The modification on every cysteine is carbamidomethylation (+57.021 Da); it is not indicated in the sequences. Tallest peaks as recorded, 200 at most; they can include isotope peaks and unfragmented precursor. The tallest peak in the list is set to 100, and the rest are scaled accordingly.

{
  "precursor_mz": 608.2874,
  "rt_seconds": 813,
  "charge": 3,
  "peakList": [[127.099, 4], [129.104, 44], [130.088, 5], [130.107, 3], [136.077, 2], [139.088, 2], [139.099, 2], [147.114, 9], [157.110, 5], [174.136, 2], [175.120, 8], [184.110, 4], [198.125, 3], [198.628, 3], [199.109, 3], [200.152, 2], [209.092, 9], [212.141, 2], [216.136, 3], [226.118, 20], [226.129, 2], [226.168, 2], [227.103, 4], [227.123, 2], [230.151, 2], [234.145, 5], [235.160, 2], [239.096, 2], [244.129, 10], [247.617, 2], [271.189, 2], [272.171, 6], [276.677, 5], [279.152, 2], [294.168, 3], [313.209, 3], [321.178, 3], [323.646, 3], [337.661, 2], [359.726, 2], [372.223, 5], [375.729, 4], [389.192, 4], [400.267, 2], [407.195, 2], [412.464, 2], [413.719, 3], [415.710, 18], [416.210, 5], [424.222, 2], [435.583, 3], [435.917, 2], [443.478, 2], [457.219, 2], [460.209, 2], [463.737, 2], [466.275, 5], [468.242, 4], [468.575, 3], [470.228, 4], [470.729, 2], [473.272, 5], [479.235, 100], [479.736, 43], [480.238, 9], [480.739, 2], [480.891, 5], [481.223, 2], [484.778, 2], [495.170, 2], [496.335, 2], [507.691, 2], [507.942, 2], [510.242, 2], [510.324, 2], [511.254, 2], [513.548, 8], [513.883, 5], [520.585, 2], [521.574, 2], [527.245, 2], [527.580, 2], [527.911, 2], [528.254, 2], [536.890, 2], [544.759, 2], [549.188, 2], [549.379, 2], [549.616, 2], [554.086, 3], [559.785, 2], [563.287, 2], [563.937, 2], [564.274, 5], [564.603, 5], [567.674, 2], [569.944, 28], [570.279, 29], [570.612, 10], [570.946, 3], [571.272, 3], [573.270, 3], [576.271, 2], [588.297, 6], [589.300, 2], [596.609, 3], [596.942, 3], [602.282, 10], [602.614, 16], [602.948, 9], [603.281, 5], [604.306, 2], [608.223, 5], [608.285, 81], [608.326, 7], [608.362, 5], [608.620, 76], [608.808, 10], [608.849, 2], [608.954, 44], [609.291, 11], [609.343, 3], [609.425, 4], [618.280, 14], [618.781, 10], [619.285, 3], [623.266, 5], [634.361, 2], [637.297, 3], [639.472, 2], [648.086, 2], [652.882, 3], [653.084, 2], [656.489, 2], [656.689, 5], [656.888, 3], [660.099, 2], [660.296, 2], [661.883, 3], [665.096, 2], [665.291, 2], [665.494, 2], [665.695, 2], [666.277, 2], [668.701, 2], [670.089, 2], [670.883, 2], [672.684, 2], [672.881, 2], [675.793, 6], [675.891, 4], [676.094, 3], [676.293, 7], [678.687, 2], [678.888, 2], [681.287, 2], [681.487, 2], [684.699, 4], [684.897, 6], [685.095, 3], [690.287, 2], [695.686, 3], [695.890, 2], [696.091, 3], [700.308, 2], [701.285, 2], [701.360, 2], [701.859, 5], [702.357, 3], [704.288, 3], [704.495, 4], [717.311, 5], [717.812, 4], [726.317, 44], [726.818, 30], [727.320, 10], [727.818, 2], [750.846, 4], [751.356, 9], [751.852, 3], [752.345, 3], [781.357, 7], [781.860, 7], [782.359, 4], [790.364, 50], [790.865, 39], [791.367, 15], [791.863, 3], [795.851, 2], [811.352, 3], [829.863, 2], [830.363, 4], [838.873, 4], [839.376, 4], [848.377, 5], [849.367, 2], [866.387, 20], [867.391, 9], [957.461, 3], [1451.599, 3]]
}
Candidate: DKKTDYDTREYSSSK
How sure: 99%
Modifications: none | Formula: C76H119N21O31 | Calculated monoisotopic mass: 1821.8381 Da | Precursor error: +1.3 ppm | Share of listed intensity explained: 70% | Measured neutral mass: 1821.840 Da | Order not fixed by the main ion series: T8-R9, Y11-S12
Ion assignments:
- y1, 147.11
- y2, 234.15
- y3, 321.18
- y5, 571.27
- y6, 700.31
- y8, 957.46
- y8++, 479.24
- y10++, 618.28
- y11++, 675.79
- y12++, 726.32
- y13++, 790.36
- y13+++, 527.25
- y14+++, 569.94
- b2, 244.13
- b3, 372.22
- b4, 473.27
- b5, 588.30
- b6, 751.36
- b7, 866.39
- b14++, 838.87
- y1-H2O, 129.10
- y1-NH3, 130.09
- y8-H2O++, 470.23
- y12-H2O++, 717.31
- y13-H2O++, 781.36
- b2-H2O, 226.12
- b2-NH3, 227.10
- b7-H2O, 848.38
- b7-NH3, 849.37
- b14-H2O++, 829.86
- b14-NH3++, 830.36
- a2, 216.14
- parent-H2O+++, 602.28
- parent-NH3+++, 602.61
- parent+++, 608.29
- int(KT-H2O), 212.14
- int(KT), 230.15
- int(TDYD), 495.17
- imm Y, 136.08
- y1-H2O isotope, 130.11
- y8-H2O++ isotope, 470.73
- y8++ isotope, 479.74
- y8++ 2nd isotope, 480.24
- y8++ 3rd isotope, 480.74
- y13+++ isotope, 527.58
- y13+++ 2nd isotope, 527.91
- y14+++ isotope, 570.28
- y14+++ 2nd isotope, 570.61
- y14+++ 3rd isotope, 570.95
- b5 isotope, 589.30
- parent-NH3+++ isotope, 602.95
- parent-NH3+++ 2nd isotope, 603.28
- parent+++ isotope, 608.62
- parent+++ 2nd isotope, 608.95
- parent+++ 3rd isotope, 609.29
- y10++ isotope, 618.78
- y10++ 2nd isotope, 619.29
- y11++ isotope, 676.29
- y12-H2O++ isotope, 717.81
- y12++ isotope, 726.82
- y12++ 2nd isotope, 727.32
- y12++ 3rd isotope, 727.82
- y13-H2O++ isotope, 781.86
- y13-H2O++ 2nd isotope, 782.36
- y13++ isotope, 790.87
- y13++ 2nd isotope, 791.37
- y13++ 3rd isotope, 791.86
- b14++ isotope, 839.38
- b7 isotope, 867.39

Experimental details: Species sampled: Homo sapiens. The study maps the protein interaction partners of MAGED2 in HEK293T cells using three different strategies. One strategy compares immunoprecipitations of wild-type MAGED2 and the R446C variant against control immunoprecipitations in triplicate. The protease used was trypsin. MS2 fragmentation method: HCD.